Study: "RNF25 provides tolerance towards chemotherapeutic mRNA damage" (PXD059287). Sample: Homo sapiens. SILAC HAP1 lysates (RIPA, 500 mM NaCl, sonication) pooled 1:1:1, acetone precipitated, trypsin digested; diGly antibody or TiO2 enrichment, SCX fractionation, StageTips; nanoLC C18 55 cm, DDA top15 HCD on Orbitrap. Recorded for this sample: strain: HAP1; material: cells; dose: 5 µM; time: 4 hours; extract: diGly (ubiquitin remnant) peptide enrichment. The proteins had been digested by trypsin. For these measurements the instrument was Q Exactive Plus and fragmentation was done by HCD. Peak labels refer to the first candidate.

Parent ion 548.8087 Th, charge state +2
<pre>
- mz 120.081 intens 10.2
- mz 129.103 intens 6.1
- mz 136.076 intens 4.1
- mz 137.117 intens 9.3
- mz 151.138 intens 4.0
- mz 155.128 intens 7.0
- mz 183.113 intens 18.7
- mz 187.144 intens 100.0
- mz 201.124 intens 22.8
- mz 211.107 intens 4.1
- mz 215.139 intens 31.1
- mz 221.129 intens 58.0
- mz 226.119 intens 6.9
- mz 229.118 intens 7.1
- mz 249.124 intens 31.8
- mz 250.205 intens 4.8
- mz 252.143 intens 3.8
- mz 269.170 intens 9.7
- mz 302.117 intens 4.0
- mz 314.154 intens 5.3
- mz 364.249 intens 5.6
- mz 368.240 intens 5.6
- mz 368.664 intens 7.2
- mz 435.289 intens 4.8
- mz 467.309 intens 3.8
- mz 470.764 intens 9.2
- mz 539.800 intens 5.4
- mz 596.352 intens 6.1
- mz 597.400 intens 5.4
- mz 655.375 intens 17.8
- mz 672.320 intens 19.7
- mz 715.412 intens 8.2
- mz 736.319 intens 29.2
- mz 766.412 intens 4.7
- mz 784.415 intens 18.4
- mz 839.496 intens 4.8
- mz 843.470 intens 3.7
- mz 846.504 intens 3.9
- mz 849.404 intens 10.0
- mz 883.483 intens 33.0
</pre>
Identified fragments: 715.41 is y(6) | 843.47 is y(7) +Q | 470.76 is y(8)++ +P | 129.10 is a(2) | 539.80 is p-H2O++
Putative peptide: GVPQQIEVAR
Est. probability: 35%
Alternative assignments: QENGASVILR[Label:13C(6)15N(4)] (confidence 35%)
The fragments do not clearly separate these candidates.